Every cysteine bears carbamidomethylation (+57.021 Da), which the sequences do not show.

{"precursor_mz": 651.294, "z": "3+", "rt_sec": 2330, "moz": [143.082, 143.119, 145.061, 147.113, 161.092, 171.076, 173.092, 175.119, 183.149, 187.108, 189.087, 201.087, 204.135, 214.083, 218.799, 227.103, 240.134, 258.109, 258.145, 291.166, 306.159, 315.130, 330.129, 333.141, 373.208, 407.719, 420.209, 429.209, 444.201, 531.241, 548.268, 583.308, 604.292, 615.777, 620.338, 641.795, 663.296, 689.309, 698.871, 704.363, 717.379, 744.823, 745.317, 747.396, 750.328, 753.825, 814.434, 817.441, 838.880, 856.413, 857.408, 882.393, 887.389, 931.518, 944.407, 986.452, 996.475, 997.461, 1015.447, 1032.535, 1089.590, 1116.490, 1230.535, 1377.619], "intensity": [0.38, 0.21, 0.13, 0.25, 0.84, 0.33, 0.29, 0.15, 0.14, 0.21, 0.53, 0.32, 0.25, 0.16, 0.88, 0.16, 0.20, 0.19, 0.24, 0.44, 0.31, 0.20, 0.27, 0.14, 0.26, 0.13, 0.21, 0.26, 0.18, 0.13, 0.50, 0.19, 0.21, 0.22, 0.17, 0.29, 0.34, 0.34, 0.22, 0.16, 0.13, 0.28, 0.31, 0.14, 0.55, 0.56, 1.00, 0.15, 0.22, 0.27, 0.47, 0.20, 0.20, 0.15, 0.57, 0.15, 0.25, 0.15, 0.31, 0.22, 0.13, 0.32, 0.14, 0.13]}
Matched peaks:
147.113  y1+ +K
204.135  y2+ +G
291.166  y3+ +S
420.209  y4+ +E
548.268  y5+ +Q
663.296  y6+ +N[Deamidated]
750.328  y7+ +S
887.389  y8+ +H
444.201  y8++
944.407  y9+ +G
1015.447  y10+ +A
1116.490  y11+ +T
1230.535  y12+ +N
615.777  y12++
1377.619  y13+ +F
689.309  y13++
753.825  y14++ +E
838.880  y16++ +GI
882.393  y17++ +S
189.087  b2+ +TS
333.141  b4+ +SG
187.108  y2-NH3+
531.241  y5-NH3+
744.823  y14-H2O++
745.317  y14-NH3++
171.076  b2-H2O+
258.109  b3-H2O+
315.130  b4-H2O+
161.092  a2+
145.061  int. SG
173.092  int. TA
240.134  int. SGI-H2O
258.145  int. SGI
Peptide call: TSSGIEFNTAGHSN[Deamidated]QESGK (confidence 0.95)
Mods: deamidation on N14 | Molecular formula: C79H122N24O34 | Theoretical neutral mass: 1950.8555 Da | Share of listed intensity explained: 55% | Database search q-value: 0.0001 | From protein: Voltage-dependent anion-selective channel (porin, Q94920) | Species: Drosophila melanogaster | Precursor neutral mass: 1950.860 Da | Residues whose order the peaks leave open: T1-S2

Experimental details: Organism(s): Drosophila melanogaster. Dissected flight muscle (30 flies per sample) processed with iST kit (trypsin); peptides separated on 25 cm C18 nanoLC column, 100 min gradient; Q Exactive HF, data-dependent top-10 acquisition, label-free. Conditions of this sample: material: flight muscle. enzyme=trypsin. Measured on Q Exactive HF (HCD).